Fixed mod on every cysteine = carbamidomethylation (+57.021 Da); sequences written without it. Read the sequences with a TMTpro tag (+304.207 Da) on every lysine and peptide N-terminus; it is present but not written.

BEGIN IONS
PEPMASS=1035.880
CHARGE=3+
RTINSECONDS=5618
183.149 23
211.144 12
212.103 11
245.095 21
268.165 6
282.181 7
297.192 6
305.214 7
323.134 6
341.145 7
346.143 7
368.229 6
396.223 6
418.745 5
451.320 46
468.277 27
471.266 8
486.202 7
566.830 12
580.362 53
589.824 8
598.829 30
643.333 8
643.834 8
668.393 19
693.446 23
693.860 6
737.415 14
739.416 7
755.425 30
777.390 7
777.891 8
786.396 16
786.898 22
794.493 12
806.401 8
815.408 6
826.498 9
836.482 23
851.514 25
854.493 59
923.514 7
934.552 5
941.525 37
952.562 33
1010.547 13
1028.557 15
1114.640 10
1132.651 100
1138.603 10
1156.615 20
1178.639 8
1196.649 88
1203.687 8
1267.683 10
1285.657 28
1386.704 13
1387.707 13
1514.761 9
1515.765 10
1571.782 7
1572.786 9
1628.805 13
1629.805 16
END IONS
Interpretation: YLSSVSSQETQGGPLAPM[+15.9949]TGTIEK, probability 99%
Mods: oxidation on M18
Chemical formula: C122[13C]14H223N29[15N]4O46S
Calculated mass: 3104.6197 Da
Share of listed intensity explained: 87%
Bonds covered: 20 of 23
From protein: Methylcrotonoyl-CoA carboxylase subunit alpha, mitochondrial (MCCC1, Q96RQ3)
Protein's organism: Homo sapiens
Neutral mass: 3104.618 Da
What each peak is:
1132.65	y8-CH4SO
1196.65	y8
854.49	b5
580.36	y2
451.32	y1
941.53	b6
952.56	y6
755.43	b4
598.83	y8++
1285.66	b9
468.28	b1
851.51	y5
183.15	int(PL-CO)
836.48	b5-H2O
693.45	y3
245.10	int(PM[+15.9949])
1156.62	b8
668.39	b3
1629.81	b13 iso1
1028.56	b7
737.42	b4-H2O
1628.81	b13
1387.71	b10 iso1
1386.70	b10
1010.55	b7-H2O
794.49	y4
211.14	int(PL)
566.83	y8-CH4SO++
212.10	int(GGP)
1515.77	b11 iso1
1267.68	y9
1138.60	b8-H2O
1572.79	b12 iso1
1514.76	b11
826.50	a5
1178.64	y8-H2O
589.82	y8-H2O++
1203.69	y9-CH4SO
305.21	intact tag
923.51	b6-H2O
282.18	int(PLA)
1571.78	b12
739.42	y11++
346.14	int(PM[+15.9949]T)
268.17	int(GPL)
934.55	y6-H2O

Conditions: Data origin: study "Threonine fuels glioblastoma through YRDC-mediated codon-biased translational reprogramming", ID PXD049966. organism=Homo sapiens. Sample conditions: strain: GSC456; material: glioblastoma stem cells; health: glioblastoma; fraction: 04. Digestion enzyme: trypsin. Run on Orbitrap Fusion Lumos, fragmented with HCD.